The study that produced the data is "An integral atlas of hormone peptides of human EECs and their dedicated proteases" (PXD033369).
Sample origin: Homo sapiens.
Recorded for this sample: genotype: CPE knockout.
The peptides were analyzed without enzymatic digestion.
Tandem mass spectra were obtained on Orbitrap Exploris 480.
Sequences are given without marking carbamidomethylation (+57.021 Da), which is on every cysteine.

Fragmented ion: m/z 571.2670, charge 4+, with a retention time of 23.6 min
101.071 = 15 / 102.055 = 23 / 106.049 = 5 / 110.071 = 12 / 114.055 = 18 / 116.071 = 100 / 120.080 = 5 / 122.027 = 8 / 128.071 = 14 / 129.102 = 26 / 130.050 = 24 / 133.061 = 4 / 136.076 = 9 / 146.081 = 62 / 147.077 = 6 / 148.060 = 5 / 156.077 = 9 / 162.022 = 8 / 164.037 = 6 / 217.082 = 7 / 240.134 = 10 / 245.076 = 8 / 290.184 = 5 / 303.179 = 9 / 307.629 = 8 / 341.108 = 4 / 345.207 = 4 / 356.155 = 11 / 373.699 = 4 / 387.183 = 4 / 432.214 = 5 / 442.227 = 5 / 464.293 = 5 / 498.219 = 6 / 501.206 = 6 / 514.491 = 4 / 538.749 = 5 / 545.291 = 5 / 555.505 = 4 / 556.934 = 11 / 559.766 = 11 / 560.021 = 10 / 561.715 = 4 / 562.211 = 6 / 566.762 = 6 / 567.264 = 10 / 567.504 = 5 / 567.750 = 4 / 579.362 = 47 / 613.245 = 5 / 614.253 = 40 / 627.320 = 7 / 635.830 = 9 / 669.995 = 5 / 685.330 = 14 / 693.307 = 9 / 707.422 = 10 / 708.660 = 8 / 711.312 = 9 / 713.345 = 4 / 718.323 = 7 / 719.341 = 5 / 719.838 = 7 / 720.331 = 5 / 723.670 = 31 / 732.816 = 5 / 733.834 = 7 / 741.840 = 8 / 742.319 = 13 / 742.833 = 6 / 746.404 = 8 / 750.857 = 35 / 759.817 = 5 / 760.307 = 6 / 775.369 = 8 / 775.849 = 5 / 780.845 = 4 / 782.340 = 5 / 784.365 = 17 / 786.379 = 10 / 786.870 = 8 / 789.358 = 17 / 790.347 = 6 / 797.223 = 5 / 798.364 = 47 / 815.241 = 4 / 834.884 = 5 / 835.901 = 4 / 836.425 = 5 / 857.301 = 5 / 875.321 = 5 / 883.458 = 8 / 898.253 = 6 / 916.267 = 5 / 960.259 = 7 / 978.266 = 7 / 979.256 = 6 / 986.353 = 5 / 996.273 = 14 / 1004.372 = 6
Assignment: TVEM[Oxidation]HPAYTEEELRRFEE
Estimated probability: 60%
Marked peaks: imm(E) 102.055 | imm(H) 110.071 | imm(F) 120.080 | y1-H2O+ 130.050 | imm(Y) 136.076 | y1+ 148.060 | b5++ 307.629 | b6++ 356.155 | y13+++ 556.934 | parent-H2O++++ 566.762 | b5+ 614.253 | b6-H2O+ 693.307 | b6+ 711.312 | y5-NH3+ 719.341 | y11-H2O++ 741.840 | y11-NH3++ 742.319 | y11++ 750.857 | b7+ 782.340 | y12++ 786.379 | y13++ 834.884